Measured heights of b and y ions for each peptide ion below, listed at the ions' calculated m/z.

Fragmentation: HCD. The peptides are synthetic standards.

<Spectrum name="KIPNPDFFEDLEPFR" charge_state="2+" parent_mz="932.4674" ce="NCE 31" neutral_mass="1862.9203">
<mass_to_charge>175.119 242.186 339.239 419.240 548.283 661.367 706.330 763.352 776.394 811.878 868.420 905.436 1052.505 1199.573 1314.600 1411.653 1445.695 1525.696 1622.749</mass_to_charge>
<intensity>50 40 30 350 80 250 370 60 190 370 110 230 330 300 90 1000 30 100 440</intensity>
<label>"y1+" "b2+" "b3+" "y3+" "y4+" "y5+" "y11++" "y12++" "y6+" "y13++" "y14++" "y7+" "y8+" "y9+" "y10+" "y11+" "b12+" "y12+" "y13+"</label>
</Spectrum>

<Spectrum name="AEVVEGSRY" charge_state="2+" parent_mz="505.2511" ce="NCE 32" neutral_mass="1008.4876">
<mass_to_charge>182.081 201.087 300.155 338.182 355.677 399.224 425.214 482.236 611.278 710.347 809.415 938.458</mass_to_charge>
<intensity>30 900 350 10 20 30 30 520 990 1000 570 20</intensity>
<label>"y1+" "b2+" "b3+" "y2+" "y6++" "b4+" "y3+" "y4+" "y5+" "y6+" "y7+" "y8+"</label>
</Spectrum>

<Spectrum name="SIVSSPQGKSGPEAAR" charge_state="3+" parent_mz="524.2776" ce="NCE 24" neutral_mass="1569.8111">
<mass_to_charge>201.123 300.192 549.289 592.805 636.321 685.855 687.342</mass_to_charge>
<intensity>190 40 150 90 410 1000 20</intensity>
<label>"b2+" "b3+" "y11++" "y12++" "y13++" "y14++" "y7+"</label>
</Spectrum>

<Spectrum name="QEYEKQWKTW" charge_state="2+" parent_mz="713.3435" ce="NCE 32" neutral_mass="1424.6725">
<mass_to_charge>205.097 258.108 306.145 421.172 434.240 584.793 611.299 620.319 678.309 876.473 992.447 1005.515 1168.579</mass_to_charge>
<intensity>580 400 1000 120 390 320 150 210 130 200 130 110 310</intensity>
<label>"y1+" "b2+" "y2+" "b3+" "y3+" "y8++" "b9++" "y4+" "b5+" "y6+" "b7+" "y7+" "y8+"</label>
</Spectrum>

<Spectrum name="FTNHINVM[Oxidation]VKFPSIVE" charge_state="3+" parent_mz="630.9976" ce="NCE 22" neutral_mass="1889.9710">
<mass_to_charge>148.060 247.129 487.232 544.298 613.309 674.348 691.366 722.874 727.352 766.390 819.461 822.932 826.421 872.459 918.529 973.456 1072.524</mass_to_charge>
<intensity>450 300 20 20 40 40 10 10 20 200 30 1000 50 430 20 30 80</intensity>
<label>"y1+" "y2+" "b8++" "y5+" "b5+" "b11++" "y6+" "b12++" "b6+" "b13++" "y7+" "b14++" "b7+" "y15++" "y8+" "b8+" "b9+"</label>
</Spectrum>

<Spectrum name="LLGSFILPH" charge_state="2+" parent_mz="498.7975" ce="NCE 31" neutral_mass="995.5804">
<mass_to_charge>156.077 227.175 253.130 284.197 313.687 366.214 371.229 479.298 518.297 626.366 631.381 713.398 770.420 883.504</mass_to_charge>
<intensity>210 250 1000 40 10 130 20 70 60 40 20 40 340 70</intensity>
<label>"y1+" "b2+" "y2+" "b3+" "y5++" "y3+" "b4+" "y4+" "b5+" "y5+" "b6+" "y6+" "y7+" "y8+"</label>
</Spectrum>

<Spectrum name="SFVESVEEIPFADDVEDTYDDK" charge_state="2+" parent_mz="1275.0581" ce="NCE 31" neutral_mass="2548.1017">
<mass_to_charge>147.113 235.108 262.140 334.176 377.167 463.219 540.230 550.251 641.278 649.319 756.305 765.318 778.362 885.347 907.404 984.416 1020.488 1099.443 1214.469 1285.507 1432.575 1529.628 1642.712 1771.755 1900.797</mass_to_charge>
<intensity>10 160 60 140 50 150 60 90 140 70 130 20 130 130 150 100 40 100 80 70 40 1000 90 30 40</intensity>
<label>"y1+" "b2+" "y2+" "b3+" "y3+" "b4+" "y4+" "b5+" "y5+" "b6+" "y6+" "y13++" "b7+" "y7+" "b8+" "y8+" "b9+" "y9+" "y10+" "y11+" "y12+" "y13+" "y14+" "y15+" "y16+"</label>
</Spectrum>

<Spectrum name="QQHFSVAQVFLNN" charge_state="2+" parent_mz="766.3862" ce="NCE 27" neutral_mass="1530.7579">
<mass_to_charge>133.061 247.104 360.188 394.183 463.728 507.256 513.262 541.252 586.796 606.325 628.284 643.338 700.359 727.352 798.389 926.448 1025.516 1172.585 1285.669</mass_to_charge>
<intensity>80 370 250 50 770 210 1000 60 400 70 60 120 50 180 240 470 830 380 210</intensity>
<label>"y1+" "y2+" "y3+" "b3+" "b8++" "y4+" "b9++" "b4+" "b10++" "y5+" "b5+" "b11++" "b12++" "b6+" "b7+" "b8+" "b9+" "b10+" "b11+"</label>
</Spectrum>

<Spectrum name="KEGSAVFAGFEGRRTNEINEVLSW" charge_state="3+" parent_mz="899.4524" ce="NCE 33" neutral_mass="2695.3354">
<mass_to_charge>205.097 258.145 292.129 315.166 402.198 405.213 473.235 572.304 719.372 787.408 790.409 797.410 918.953 953.974 989.494 1032.516 1063.027 1097.038 1112.561 1123.542 1146.572 1148.079 1191.595 1203.114 1220.106 1246.630 1284.628</mass_to_charge>
<intensity>778 175 1000 79 32 64 64 79 32 159 48 48 32 48 95 48 175 302 143 32 159 127 127 159 603 48 413</intensity>
<label>"y1+" "b2+" "y2+" "b3+" "b4+" "y3+" "b5+" "b6+" "b7+" "y13++" "b8+" "b15++" "b17++" "y16++" "y8+" "b19++" "y18++" "b20++" "y19++" "b11+" "b21++" "y20++" "y21++" "b22++" "y22++" "b23++" "y23++"</label>
</Spectrum>

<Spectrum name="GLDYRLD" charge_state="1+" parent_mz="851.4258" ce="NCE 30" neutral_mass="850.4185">
<mass_to_charge>171.113 286.140 403.230 449.203 566.293 605.304 681.320 718.388</mass_to_charge>
<intensity>20 40 20 20 1000 180 20 80</intensity>
<label>"b2+" "b3+" "y3+" "b4+" "y4+" "b5+" "y5+" "b6+"</label>
</Spectrum>

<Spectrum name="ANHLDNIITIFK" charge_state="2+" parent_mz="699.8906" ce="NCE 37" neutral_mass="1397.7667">
<mass_to_charge>147.113 294.181 323.146 407.265 436.230 496.762 508.313 551.257 607.351 621.397 665.300 778.384 848.524 891.468 963.551 992.516 1076.635</mass_to_charge>
<intensity>580 1000 790 200 130 90 270 100 170 150 370 590 70 170 200 70 180</intensity>
<label>"y1+" "y2+" "b3+" "y3+" "b4+" "b9++" "y4+" "b5+" "y10++" "y5+" "b6+" "b7+" "y7+" "b8+" "y8+" "b9+" "y9+"</label>
</Spectrum>

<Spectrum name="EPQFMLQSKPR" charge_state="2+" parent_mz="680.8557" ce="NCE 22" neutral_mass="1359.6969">
<mass_to_charge>175.119 272.172 355.161 400.267 487.299 502.230 503.779 567.808 615.357 616.334 633.270 746.354 859.482 874.413 961.445 1006.550 1089.540 1134.609</mass_to_charge>
<intensity>50 520 60 120 250 60 60 500 240 1000 90 70 290 50 50 170 120 70</intensity>
<label>"y1+" "y2+" "b3+" "y3+" "y4+" "b4+" "y8++" "y9++" "y5+" "y10++" "b5+" "b6+" "y7+" "b7+" "b8+" "y8+" "b9+" "y9+"</label>
</Spectrum>

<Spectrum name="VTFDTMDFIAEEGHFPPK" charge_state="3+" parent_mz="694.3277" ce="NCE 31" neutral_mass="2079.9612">
<mass_to_charge>147.113 201.123 244.166 341.218 488.287 506.248 562.790 625.346 636.325 682.367 759.358 809.882 811.410 867.396 940.452 940.930 957.402 991.454 1011.489 1124.573 1271.642 1386.669 1517.709 1618.757</mass_to_charge>
<intensity>90 480 200 940 170 50 50 30 70 210 90 140 200 180 300 150 30 30 1000 370 210 180 60 30</intensity>
<label>"y1+" "b2+" "y2+" "y3+" "y4+" "y9++" "y10++" "y5+" "y11++" "y6+" "y13++" "y14++" "y7+" "y15++" "y8+" "y16++" "b8+" "y17++" "y9+" "y10+" "y11+" "y12+" "y13+" "y14+"</label>
</Spectrum>